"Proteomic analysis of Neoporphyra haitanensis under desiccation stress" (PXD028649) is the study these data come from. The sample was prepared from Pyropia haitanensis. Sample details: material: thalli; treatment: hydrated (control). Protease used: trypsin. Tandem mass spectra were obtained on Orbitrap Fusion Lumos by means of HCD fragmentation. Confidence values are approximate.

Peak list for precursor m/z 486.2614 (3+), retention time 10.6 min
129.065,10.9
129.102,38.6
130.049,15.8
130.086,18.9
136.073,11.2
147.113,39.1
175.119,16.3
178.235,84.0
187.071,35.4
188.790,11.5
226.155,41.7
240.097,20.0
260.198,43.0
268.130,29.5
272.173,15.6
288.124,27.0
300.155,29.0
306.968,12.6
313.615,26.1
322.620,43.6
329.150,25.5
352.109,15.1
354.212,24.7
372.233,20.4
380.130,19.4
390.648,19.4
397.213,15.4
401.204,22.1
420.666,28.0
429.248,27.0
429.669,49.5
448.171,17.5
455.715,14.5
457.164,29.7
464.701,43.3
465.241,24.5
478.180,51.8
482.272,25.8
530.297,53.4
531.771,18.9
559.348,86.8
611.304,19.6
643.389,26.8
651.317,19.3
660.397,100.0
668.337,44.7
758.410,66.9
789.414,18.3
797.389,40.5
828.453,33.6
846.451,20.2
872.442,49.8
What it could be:
1) KPQQEGETGEIIK (confidence 99%)
PTMs: none
Chemical formula: C62H105N17O23
Calculated mass: 1455.7569 Da
Cleavages seen: 9 of 12
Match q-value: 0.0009
Order not shown by the fragments: K1-P2, G9-I11
Peak annotations: 129.102 (y1-H2O) | 130.086 (y1-NH3) | 147.113 (y1) | 226.155 (b2) | 260.198 (y2) | 300.155 (int(GEI)) | 354.212 (b3) | 401.204 (int(TGEI)) | 465.241 (b4-NH3) | 482.272 (b4) | 559.348 (y5) | 611.304 (b5) | 651.317 (b6-NH3) | 660.397 (y6) | 668.337 (b6) | 797.389 (b7) | 828.453 (y8-H2O) | 846.451 (y8)